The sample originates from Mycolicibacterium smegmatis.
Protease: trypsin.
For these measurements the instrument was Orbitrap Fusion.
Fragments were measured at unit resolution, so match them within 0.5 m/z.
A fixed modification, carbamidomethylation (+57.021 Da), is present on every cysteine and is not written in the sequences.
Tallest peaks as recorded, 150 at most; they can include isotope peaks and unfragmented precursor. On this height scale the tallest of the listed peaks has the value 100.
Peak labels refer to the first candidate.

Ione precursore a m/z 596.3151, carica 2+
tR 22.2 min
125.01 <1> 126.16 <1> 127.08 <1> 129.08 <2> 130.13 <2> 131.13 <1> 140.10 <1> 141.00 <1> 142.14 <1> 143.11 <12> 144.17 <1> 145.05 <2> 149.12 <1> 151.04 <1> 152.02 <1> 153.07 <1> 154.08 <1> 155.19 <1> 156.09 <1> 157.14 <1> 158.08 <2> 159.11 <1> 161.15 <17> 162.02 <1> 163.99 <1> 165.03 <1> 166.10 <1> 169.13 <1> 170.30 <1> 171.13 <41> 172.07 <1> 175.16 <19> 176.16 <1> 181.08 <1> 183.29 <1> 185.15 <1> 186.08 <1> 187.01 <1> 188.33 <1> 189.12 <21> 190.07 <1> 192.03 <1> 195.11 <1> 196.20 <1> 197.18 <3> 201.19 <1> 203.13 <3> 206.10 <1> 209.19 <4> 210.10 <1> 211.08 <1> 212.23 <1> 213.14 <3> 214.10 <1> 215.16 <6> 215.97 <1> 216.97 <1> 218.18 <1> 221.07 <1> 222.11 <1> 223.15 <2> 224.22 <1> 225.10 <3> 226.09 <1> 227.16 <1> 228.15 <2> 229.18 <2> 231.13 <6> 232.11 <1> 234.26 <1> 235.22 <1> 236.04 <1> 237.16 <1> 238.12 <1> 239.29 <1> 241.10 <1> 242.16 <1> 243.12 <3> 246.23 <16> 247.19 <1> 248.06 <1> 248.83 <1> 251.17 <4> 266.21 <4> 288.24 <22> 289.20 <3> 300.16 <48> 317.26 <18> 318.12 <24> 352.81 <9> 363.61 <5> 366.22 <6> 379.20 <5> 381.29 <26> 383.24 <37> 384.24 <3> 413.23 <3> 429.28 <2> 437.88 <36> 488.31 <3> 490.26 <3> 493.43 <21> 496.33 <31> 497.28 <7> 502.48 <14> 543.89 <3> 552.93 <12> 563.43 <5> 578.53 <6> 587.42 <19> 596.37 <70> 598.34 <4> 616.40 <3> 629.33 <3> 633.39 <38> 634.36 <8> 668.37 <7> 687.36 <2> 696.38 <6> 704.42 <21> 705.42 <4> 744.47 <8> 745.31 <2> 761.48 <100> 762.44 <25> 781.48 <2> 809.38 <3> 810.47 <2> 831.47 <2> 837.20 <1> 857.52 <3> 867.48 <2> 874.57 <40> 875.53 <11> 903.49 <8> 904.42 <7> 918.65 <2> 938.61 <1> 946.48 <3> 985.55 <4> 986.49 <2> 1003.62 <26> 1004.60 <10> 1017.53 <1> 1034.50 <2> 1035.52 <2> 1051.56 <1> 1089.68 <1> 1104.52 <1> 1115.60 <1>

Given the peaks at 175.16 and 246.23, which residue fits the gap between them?
The separation is 71.07, consistent with alanine (A) at residue mass 71.04.

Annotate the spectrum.
761.48 = y7; 300.16 = b3-H2O; 171.13 = b2-H2O; 874.57 = y8; 633.39 = y5; 383.24 = y3; 437.88 = y8++; 496.33 = y4; 1003.62 = y9; 381.29 = y7++; 762.44 = y7 13C; 318.12 = b3; 704.42 = y6; 189.12 = b2; 493.43 = y9-H2O++; 587.42 = prec-H2O++; 175.16 = y1; 317.26 = y5++; 161.15 = a2; 246.23 = y2; 502.48 = y9++; 552.93 = y10++; 875.53 = y8 13C; 1004.60 = y9 13C; 352.81 = y6++; 744.47 = y7-NH3; 634.36 = y5 13C; 497.28 = y4 13C; 668.37 = a7; 366.22 = y3-NH3; 696.38 = b7; 705.42 = y6 13C; 985.55 = y9-H2O; 809.38 = b8; 384.24 = y3 13C; 488.31 = b5; 857.52 = y8-NH3; 616.40 = y5-NH3; 413.23 = b4-H2O; 946.48 = b9; 745.31 = y7-NH3 13C; 781.48 = a8; 687.36 = y6-NH3; 986.49 = y9-H2O 13C; 810.47 = b8 13C

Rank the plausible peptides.
STELGAHLHAR [confident]